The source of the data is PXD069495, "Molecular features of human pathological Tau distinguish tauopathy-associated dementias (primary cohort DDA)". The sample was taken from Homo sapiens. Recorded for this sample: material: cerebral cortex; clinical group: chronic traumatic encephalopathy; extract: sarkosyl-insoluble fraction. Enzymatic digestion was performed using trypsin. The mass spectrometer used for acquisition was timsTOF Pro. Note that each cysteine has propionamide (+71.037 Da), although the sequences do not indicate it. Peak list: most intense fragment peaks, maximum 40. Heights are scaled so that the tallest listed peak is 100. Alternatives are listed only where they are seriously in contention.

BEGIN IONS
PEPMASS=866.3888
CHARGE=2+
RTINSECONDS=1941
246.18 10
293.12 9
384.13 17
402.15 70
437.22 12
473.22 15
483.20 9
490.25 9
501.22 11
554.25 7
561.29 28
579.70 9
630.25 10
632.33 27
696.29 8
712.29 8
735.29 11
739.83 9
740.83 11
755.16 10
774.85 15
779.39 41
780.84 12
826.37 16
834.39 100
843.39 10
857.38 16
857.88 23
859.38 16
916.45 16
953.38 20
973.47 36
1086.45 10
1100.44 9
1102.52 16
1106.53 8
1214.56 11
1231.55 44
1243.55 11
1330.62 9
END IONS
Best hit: no confident match